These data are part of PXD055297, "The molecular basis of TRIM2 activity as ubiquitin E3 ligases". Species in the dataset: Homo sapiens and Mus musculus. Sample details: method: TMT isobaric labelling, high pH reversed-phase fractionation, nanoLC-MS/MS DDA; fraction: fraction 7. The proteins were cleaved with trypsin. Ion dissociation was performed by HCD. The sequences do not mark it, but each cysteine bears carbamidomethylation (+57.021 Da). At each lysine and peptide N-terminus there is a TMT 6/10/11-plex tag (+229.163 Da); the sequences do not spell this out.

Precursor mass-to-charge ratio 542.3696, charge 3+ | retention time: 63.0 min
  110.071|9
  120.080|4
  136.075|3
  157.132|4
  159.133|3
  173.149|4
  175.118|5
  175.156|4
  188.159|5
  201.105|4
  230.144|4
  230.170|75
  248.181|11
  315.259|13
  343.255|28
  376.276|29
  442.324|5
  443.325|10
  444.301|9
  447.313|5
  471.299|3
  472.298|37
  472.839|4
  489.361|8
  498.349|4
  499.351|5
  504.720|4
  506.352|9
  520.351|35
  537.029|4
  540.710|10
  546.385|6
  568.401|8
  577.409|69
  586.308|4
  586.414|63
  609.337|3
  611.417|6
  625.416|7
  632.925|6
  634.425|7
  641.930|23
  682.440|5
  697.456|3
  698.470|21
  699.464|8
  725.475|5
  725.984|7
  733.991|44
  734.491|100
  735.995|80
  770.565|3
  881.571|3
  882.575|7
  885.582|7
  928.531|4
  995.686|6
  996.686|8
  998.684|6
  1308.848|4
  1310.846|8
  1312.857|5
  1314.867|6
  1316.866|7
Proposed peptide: LEPLKPLK (very high)
Calculated monoisotopic mass: 1624.0896 Da
Mass error: -1.6 ppm
Cleavages seen: 6 of 7
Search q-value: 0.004
Precursor neutral mass: 1624.087 Da
Order not shown by the fragments: P3-L4
Labelled peaks:
- y1, 376.276
- y2, 489.361
- y3, 586.414
- y6++, 577.409
- y7++, 641.930
- b1, 343.255
- b2, 472.298
- b4, 682.440
- b5++, 520.351
- b7++, 625.416
- y3-H2O, 568.401
- y7-H2O++, 632.925
- a1, 315.259
- a2, 444.301
- tag ion, 230.170